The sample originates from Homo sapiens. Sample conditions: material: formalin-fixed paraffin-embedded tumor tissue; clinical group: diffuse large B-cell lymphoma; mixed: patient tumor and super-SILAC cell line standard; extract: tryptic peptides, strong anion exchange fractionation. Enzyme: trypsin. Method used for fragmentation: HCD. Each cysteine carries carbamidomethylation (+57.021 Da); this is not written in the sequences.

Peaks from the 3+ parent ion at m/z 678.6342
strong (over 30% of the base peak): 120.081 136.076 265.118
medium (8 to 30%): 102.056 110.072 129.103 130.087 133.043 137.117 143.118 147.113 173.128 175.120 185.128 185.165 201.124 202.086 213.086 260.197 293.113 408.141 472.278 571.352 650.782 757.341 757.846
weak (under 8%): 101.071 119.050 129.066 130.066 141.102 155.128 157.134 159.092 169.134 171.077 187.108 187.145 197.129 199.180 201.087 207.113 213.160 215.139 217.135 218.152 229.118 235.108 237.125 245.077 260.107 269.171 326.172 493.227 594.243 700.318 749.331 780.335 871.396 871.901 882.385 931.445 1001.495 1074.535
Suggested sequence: YEDICPSTHNMDVPN[Deamidated]IK [99%]
Mods: deamidation on N15 | Monoisotopic mass: 2032.8870 Da | Precursor mass error: -3.1 ppm | Share of listed intensity explained: 61% | Neutral mass: 2032.881 Da | Order taken from the database: Y1-E2, C5-D12, P14-N15
Ions assigned:
147.113  y1+
260.197  y2+
472.278  y4+
571.352  y5+
757.341  y13++
871.396  y15++
293.113  b2+
408.141  b3+
129.103  y1-H2O+
130.087  y1-NH3+
265.118  a2+
169.134  VP-CO internal
197.129  VP internal
201.124  DI-CO internal
213.086  PN[Deamidated] internal
229.118  DI internal
245.077  ED internal
326.172  PN[Deamidated]I internal
102.056  E immonium
110.072  H immonium
133.043  C(cam) immonium
136.076  Y immonium
757.846  y13++ isotope
871.901  y15++ isotope